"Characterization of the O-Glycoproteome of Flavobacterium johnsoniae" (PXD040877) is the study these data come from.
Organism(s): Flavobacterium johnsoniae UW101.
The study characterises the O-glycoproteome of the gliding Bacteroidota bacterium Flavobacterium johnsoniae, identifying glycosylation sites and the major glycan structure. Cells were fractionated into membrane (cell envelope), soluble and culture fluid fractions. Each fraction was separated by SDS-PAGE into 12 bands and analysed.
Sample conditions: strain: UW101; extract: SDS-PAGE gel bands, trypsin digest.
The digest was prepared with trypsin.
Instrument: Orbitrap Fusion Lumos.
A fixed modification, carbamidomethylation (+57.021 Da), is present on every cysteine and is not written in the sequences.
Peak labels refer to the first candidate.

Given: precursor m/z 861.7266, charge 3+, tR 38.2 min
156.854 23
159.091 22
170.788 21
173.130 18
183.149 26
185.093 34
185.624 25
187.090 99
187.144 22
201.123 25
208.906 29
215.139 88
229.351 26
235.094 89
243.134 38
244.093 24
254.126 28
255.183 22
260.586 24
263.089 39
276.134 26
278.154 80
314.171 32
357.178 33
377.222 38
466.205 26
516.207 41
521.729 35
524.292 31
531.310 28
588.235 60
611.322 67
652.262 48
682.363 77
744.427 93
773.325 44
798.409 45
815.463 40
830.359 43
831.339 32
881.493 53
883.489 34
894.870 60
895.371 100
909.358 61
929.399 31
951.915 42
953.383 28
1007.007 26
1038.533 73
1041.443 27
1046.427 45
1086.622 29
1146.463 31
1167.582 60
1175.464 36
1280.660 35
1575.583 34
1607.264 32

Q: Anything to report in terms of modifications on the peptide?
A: Nope.

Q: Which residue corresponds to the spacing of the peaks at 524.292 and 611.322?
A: A difference of 87.030 is observed; it matches serine (S), residue mass 87.032.

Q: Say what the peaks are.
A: [(278.154, "y2+"), (377.222, "y3+"), (524.292, "y4+"), (611.322, "y5+"), (682.363, "y6+"), (1038.533, "y9+"), (1167.582, "y10+"), (1280.660, "y11+"), (263.089, "b2+"), (909.358, "b8+"), (1046.427, "b9+"), (1175.464, "b10+"), (588.235, "b10++"), (652.262, "b11++"), (773.325, "b13++"), (830.359, "b14++"), (894.870, "b15++"), (235.094, "a2+"), (314.171, "int(ELA)"), (357.178, "int(LEN)"), (895.371, "b15++ isotope")]

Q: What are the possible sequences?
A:
1. MMSGHTTYHEQLENELASFVMK - 0.99

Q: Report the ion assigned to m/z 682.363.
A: Ion: y6+. m/z: 682.363. Corresponds to the last 6 residues (ASFVMK), charge 1+.